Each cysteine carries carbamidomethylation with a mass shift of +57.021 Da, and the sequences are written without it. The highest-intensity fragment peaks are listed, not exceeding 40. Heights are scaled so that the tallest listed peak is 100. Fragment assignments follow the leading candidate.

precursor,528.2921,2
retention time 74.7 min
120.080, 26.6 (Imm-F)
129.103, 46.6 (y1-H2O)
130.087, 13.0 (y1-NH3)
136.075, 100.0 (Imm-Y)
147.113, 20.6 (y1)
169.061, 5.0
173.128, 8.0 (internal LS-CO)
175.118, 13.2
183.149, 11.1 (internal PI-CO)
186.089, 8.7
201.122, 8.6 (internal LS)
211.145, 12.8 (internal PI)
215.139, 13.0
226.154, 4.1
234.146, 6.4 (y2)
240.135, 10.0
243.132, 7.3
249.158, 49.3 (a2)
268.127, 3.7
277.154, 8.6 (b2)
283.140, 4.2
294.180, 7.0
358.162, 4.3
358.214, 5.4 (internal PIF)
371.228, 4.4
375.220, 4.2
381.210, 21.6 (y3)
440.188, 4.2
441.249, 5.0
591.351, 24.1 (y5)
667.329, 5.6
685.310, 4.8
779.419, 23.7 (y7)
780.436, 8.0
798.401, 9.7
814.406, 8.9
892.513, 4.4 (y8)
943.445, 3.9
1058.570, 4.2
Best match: YLSTPIFSK
Confidence: near certain, 99%
Mods: none; Precursor mass error: -0.2 ppm; Matched intensity: 73%; Bond coverage: 6 of 8; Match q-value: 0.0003

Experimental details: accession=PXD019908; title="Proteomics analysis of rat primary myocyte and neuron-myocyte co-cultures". The sample originates from Rattus norvegicus. The study asks how sympathetic neurons affect cardiomyocyte network dynamics and conduction, using neonatal rat cardiomyocyte monocultures and sympathetic stellate neuron–cardiomyocyte co-cultures. Label-free proteomics compared co-cultures with myocyte monocultures. Only the co-culture runs are in this set. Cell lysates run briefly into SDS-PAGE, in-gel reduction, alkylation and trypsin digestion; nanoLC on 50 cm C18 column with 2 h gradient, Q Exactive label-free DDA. Conditions of this sample: material: neonatal cardiomyocyte and sympathetic neuron co-culture cells; treatment: co-culture with sympathetic stellate neurons. Proteins were cut into peptides with trypsin. For these measurements the instrument was Q Exactive.